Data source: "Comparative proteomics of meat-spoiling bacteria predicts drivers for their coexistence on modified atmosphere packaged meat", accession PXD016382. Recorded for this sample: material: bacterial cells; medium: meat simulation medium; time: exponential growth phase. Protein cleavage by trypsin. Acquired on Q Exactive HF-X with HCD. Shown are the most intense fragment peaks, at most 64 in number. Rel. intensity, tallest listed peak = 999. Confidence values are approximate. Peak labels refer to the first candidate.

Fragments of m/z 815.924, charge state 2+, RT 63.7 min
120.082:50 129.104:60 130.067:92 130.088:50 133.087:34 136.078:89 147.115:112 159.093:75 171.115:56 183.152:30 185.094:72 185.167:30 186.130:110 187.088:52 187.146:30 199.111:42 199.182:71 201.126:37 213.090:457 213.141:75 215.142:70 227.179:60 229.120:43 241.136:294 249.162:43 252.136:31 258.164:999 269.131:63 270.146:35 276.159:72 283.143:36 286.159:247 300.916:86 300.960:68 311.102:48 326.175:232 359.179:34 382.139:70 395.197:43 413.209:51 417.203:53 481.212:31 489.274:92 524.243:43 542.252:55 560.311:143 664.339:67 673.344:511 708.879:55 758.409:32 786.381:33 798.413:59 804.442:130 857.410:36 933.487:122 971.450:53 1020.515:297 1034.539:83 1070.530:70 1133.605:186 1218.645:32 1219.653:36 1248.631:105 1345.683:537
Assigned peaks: 129.104 = y1-H2O, 130.088 = y1-NH3, 147.115 = y1, 159.093 = immonium W, 185.094 = internal PD-CO, 201.126 = internal LS, 213.090 = internal PD, 229.120 = internal DL, 258.164 = a2, 276.159 = y2, 286.159 = b2, 326.175 = internal PDL, 413.209 = internal PDLS, 489.274 = y4, 542.252 = internal PDLSE, 560.311 = y5, 664.339 = y12-H2O^2+, 673.344 = y12^2+, 804.442 = y7, 933.487 = y8, 1020.515 = y9, 1133.605 = y10, 1248.631 = y11, 1345.683 = y12
Leading candidate: WVPDLSEMLANVEK - 0.99
Mods: none
Share of listed intensity explained: 67%
Residues whose order the peaks leave open: W1-V2, M8-L9, N11-V12